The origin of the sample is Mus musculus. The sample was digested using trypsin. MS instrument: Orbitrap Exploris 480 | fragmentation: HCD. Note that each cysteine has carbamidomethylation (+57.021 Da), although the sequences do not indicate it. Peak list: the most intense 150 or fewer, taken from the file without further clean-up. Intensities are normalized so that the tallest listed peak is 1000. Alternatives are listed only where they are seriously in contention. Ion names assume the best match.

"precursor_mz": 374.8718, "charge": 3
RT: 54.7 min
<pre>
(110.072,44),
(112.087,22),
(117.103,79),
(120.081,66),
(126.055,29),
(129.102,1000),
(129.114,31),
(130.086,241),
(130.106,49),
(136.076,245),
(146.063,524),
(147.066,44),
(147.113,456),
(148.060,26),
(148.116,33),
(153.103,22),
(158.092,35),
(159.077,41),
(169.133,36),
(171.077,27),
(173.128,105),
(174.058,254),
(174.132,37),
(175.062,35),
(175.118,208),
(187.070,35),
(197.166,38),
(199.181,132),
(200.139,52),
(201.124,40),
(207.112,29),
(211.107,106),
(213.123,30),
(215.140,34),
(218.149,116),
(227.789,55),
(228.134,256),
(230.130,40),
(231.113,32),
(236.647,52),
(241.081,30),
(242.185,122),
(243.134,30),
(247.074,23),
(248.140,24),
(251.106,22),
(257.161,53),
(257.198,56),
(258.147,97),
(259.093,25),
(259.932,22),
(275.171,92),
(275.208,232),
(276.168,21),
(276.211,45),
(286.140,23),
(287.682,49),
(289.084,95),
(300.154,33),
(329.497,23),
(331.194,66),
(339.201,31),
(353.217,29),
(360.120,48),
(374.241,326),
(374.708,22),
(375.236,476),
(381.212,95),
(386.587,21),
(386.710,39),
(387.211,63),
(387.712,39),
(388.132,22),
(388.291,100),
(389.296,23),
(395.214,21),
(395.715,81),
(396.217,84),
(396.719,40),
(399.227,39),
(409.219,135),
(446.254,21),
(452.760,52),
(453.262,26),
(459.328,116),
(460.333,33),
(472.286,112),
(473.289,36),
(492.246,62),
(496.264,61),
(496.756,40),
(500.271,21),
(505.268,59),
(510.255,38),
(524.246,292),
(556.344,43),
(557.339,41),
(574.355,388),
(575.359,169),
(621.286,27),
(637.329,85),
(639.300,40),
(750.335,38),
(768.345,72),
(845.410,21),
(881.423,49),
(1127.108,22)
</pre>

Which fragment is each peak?
147.113 = y1 +K | 218.149 = y2 +A | 381.212 = y3 +Y | 510.255 = y4 +E | 639.300 = y5 +E | 768.345 = y6 +E | 881.423 = y7 +I | 505.268 = y8^2 +K | 242.185 = b2 +IK | 129.102 = y1-H2O | 130.086 = y1-NH3 | 200.139 = y2-H2O | 201.124 = y2-NH3 | 492.246 = y4-H2O | 621.286 = y5-H2O | 750.335 = y6-H2O | 169.133 = b3-H2O^2 | 388.132 = int. EEE | 500.271 = int. KIEE | 136.076 = Imm-Y | 130.106 = y1-H2O M+1 | 148.116 = y1 M+1

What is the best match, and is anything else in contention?
* IKIEEEYAK (99%)

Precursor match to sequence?
Error in ppm: -2.9 (calculated m/z 374.8729).